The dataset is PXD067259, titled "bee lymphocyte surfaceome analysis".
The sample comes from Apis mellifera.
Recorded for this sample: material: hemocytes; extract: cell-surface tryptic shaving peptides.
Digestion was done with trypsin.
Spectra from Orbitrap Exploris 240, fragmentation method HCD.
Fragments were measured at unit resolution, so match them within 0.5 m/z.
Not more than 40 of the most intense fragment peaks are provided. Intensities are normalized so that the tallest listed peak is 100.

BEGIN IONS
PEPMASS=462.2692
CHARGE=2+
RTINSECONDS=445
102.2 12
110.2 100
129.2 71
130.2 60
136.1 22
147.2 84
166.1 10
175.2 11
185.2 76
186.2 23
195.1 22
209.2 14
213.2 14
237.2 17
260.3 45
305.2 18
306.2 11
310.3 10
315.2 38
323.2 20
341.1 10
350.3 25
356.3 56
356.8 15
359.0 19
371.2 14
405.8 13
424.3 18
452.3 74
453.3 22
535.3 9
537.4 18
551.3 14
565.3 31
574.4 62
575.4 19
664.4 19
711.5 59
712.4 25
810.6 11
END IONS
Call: IVHGQEIK (confident)
Precursor error: +0.3 ppm; Share of listed intensity explained: 57%; Species: Apis mellifera; Stretches of unproven order: G4-Q5
Peak labels:
- imm. H, 110.2
- y1-H2O, 129.2
- y1, 147.2
- a2, 185.2
- b2, 213.2
- y2, 260.3
- b3, 350.3
- y6^2, 356.3
- y7^2, 405.8
- b5, 535.3
- y5, 574.4
- y5 13C, 575.4
- b6, 664.4
- y6, 711.5
- y6 13C, 712.4
- y7, 810.6